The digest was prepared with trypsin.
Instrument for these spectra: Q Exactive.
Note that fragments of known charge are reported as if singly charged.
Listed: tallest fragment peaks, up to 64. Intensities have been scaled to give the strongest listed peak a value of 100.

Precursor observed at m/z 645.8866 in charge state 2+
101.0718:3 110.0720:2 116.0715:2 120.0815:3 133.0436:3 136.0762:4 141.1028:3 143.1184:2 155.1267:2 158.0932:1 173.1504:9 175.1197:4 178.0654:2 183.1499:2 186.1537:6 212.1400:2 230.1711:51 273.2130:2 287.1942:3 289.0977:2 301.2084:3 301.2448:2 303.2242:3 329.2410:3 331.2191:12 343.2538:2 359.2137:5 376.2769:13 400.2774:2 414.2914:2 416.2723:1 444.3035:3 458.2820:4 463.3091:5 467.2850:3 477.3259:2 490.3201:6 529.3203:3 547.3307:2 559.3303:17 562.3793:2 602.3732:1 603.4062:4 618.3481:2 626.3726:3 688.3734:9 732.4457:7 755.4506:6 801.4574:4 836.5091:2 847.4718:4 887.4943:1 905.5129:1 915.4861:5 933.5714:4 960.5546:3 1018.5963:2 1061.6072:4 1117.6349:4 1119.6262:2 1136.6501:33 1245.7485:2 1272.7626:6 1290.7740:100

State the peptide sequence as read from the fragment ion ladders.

Precursor at m/z 645.8866 and 2+, hence neutral mass 1289.759 Da.

We read the y series from the C-terminus, starting from water plus a proton (19.018):
y1 376.2769: +357.2591 = K(+229.16)
y2 490.3201: +114.0432 = N
y3 603.4062: +113.0861 = L/I
y4 732.4457: +129.0395 = E
y5 847.4718: +115.0261 = D
y6 960.5546: +113.0828 = L/I
What remains between the final y ion and the whole peptide (MH+)? 330.21 = T with the terminal +229.16

b fragments, read from the N-terminus, starting with one proton (1.007):
b1 331.2191: +330.2118 = T with the terminal +229.16
b2 444.3035: +113.0844 = L/I
b3 559.3303: +115.0268 = D
b4 688.3734: +129.0431 = E
b5 801.4574: +113.0840 = L/I
The last b ion falls 471.30 short of MH+ minus water, which corresponds to possibly K(+229.16) + N

[+229.1629]-TIDEINK[+229.1629] matches; calculated mass 1289.760 Da. Telling L from I takes more than these masses.

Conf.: 0.99
Annotation:
mz,ion
230.1711,whole tag
303.2242,a1
331.2191,b1
376.2769,y1
444.3035,b2
490.3201,y2
559.3303,b3
603.4062,y3
688.3734,b4
732.4457,y4
801.4574,b5
847.4718,y5
960.5546,y6
1290.7740,p